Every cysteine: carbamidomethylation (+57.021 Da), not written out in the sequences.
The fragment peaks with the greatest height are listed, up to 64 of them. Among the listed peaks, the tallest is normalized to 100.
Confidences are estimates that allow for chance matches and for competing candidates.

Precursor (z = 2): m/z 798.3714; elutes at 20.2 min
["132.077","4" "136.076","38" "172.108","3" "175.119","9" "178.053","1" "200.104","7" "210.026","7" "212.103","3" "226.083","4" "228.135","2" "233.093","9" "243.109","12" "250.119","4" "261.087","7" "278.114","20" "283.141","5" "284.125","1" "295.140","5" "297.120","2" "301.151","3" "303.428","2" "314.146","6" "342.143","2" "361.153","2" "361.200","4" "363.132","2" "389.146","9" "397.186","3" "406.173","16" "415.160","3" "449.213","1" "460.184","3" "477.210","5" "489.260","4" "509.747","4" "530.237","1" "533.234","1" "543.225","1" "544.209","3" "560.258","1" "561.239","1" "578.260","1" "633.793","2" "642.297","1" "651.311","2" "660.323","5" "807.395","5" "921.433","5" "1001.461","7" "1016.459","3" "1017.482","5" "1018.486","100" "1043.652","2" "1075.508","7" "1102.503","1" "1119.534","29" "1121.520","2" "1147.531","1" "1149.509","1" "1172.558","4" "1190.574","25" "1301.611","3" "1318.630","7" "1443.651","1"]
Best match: YNQATQTFH(ox)QWR
Estimated probability: 0.70
Alternative assignments: something unlisted - 0.30
Labelled peaks: imm(Y) 136.08 | int QA-CO 172.11 | y1 175.12 | int QA 200.10 | int NQ 243.11 | a2 250.12 | b2-NH3 261.09 | b2 278.11 | int QAT-H2O 283.14 | int QAT 301.15 | int NQA 314.15 | y2 361.20 | b3-NH3 389.15 | b3 406.17 | a4 449.21 | b4-NH3 460.18 | b4 477.21 | y3 489.26 | y7²⁺ 509.75 | int QTFH(ox) 530.24 | b5 578.26 | y10-NH3²⁺ 651.31 | y7-NH3 1001.46 | y7 1018.49 | y8-NH3 1102.50 | y8 1119.53 | y9-H2O 1172.56 | y9 1190.57 | y10-NH3 1301.61 | y10 1318.63

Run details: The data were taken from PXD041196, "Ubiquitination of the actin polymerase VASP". Species of origin: Homo sapiens. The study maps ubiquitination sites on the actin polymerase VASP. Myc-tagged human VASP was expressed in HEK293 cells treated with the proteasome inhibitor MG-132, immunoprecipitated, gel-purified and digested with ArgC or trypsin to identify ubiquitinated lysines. Conditions of this sample: strain: HEK293; material: immunoprecipitated Myc-VASP gel band; genotype: overexpression of Myc-tagged human VASP; treatment: MG-132; dose: 10 µM; time: 1 h; extract: Myc immunoprecipitation. The proteins underwent trypsin digestion. Which instrument and fragmentation? Q Exactive HF and HCD.